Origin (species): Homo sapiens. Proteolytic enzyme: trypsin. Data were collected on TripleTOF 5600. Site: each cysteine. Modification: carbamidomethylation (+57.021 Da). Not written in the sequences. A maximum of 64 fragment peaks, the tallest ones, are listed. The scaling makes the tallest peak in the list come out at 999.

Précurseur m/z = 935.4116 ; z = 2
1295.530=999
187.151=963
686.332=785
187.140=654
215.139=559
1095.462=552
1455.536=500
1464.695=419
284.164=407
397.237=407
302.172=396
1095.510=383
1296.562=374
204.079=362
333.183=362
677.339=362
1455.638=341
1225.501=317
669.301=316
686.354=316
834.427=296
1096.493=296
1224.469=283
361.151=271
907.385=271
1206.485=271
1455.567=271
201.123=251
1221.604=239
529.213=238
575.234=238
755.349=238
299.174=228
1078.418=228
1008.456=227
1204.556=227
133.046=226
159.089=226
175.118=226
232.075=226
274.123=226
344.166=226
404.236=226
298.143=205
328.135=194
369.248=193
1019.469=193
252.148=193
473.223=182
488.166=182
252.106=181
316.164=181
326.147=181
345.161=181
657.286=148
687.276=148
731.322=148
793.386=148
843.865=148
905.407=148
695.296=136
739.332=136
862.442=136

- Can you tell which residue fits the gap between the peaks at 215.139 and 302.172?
  The interval measures 87.033 and matches serine (S), residue mass 87.032.

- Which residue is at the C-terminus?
  The residue is lysine (K).

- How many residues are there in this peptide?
  16 residues.

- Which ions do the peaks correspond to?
  immonium W at 159.089; b2 at 215.139; b3-H2O at 284.164; b3 at 302.172; y2-NH3 at 316.164; internal SLC at 361.151; b4-H2O at 397.237; y3 at 404.236; y5 at 677.339; y7 at 907.385; y8 at 1008.456; y9 at 1095.462; y10-H2O at 1206.485; y12 at 1455.567

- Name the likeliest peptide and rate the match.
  {"TISLCAESTDDCLAWK": "very strong, 99%"}

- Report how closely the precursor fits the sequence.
  A theoretical m/z of 935.4215 puts the error at -10.6 ppm.